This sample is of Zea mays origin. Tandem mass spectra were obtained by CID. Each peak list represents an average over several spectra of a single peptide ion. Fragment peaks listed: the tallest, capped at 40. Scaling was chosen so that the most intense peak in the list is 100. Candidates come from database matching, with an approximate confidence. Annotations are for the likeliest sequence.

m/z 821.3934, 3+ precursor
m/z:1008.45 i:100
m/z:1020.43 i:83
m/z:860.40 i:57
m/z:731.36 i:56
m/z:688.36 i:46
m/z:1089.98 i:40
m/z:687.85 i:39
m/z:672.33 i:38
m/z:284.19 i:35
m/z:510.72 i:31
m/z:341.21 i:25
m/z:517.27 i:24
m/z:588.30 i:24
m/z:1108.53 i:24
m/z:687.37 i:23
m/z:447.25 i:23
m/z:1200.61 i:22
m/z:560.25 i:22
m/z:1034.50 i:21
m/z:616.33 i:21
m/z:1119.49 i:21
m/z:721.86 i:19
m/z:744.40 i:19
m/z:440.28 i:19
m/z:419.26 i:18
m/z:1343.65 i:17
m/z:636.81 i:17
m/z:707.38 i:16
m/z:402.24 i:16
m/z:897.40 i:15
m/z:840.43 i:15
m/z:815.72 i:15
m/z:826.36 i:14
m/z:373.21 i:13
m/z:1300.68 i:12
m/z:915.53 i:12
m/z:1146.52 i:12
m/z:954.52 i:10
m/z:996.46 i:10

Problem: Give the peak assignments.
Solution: [(402.24, "y3"), (517.27, "y4"), (616.33, "y5"), (731.36, "y6"), (860.40, "y7"), (1020.43, "y8"), (510.72, "y8 2+"), (1119.49, "y9"), (560.25, "y9 2+"), (1008.45, "y17 2+"), (1089.98, "y18 2+"), (1146.52, "y19 2+"), (284.19, "b3"), (447.25, "b4"), (636.81, "b11 2+"), (1343.65, "b12"), (672.33, "b12 2+"), (721.86, "b13 2+"), (419.26, "a4")]

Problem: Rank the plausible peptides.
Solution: GLLYPYGHEELAVC[Carbamidomethyl]EDVDQVR, probability 99%

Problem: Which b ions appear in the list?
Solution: b3, b4, b11, b12 and b13.

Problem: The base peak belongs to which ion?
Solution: The ion at m/z 1008.45 is y17 2+, corresponding to the last 17 residues (PYGHEELAVCEDVDQVR), charge 2+.

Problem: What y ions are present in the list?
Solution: y3, y4, y5, y6, y7, y8, y9, y17, y18 and y19.